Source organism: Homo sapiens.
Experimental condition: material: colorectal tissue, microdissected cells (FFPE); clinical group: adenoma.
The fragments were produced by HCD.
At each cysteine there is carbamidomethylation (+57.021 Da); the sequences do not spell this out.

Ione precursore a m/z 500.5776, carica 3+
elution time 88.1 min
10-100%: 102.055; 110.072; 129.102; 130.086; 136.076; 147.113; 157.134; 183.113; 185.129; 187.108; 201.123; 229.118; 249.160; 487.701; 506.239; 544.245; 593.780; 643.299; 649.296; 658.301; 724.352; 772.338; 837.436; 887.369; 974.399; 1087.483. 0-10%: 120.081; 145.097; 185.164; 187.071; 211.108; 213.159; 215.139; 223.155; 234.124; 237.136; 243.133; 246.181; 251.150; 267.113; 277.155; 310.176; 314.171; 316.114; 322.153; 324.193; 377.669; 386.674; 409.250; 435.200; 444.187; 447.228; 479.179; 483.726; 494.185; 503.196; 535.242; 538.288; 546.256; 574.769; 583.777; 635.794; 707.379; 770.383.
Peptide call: AIEVLSDEHAREM
Posterior probability: 99%
Modified residues: none
Formula: C62H102N18O23S
Mass error: +1.6 ppm
Neutral mass: 1498.711 Da
Order taken from the database: A1-I2, R11-M13
Ions assigned: immonium E 102.06, immonium H 110.07, a2 157.13, int. LS-H2O 183.11, b2 185.13, int. VL-CO 185.16, int. LS 201.12, int. EV-H2O 211.11, int. VL 213.16, int. IE-CO 215.14, int. EV 229.12, int. IE 243.13, b3 314.17, y5 2+ 322.15, y6-H2O 2+ 377.67, y6 2+ 386.67, y3 435.20, y7 2+ 444.19, y8 2+ 487.70, y4 506.24, y9-H2O 2+ 535.24, y9 2+ 544.25, y10 2+ 593.78, y5 643.30, y11-H2O 2+ 649.30, y11 2+ 658.30, y6 772.34, y7 887.37, y8 974.40, y9 1087.48